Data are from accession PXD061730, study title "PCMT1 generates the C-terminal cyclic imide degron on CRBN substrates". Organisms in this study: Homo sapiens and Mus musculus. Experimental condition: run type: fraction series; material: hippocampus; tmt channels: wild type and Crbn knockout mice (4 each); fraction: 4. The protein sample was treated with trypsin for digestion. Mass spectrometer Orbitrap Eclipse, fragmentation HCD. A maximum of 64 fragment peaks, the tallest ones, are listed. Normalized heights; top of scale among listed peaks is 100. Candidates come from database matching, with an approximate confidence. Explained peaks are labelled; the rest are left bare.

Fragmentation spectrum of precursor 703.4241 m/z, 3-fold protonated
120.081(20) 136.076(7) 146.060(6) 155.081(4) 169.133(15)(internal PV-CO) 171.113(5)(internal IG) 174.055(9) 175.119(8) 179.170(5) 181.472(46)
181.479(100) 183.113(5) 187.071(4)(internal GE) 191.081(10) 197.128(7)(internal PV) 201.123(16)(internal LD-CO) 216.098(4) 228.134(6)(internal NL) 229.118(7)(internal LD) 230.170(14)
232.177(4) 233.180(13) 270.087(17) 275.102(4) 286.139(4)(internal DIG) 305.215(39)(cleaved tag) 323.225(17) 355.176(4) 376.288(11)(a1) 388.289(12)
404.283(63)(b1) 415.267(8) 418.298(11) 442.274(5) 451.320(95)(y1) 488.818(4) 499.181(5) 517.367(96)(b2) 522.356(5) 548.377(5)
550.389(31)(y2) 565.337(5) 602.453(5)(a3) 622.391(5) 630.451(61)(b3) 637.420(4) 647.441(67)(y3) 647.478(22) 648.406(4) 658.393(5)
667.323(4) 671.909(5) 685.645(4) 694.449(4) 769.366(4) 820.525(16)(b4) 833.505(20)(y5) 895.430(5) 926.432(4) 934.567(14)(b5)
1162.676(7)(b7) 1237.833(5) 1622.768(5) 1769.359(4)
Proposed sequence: (+304.21)-VLIW(+3.99)NLDIGEPVK(+304.21) (highly likely, 90%)
Mods: a TMTpro tag on the N-terminus, oxidation to kynurenine on W4 and a TMTpro tag on K13; Precursor mass error: -1.6 ppm; Matched intensity: 57%; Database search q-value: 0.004; Protein match: Coronin-2B (Coro2b, Q8BH44); Protein positions: 162-174; Species: Mus musculus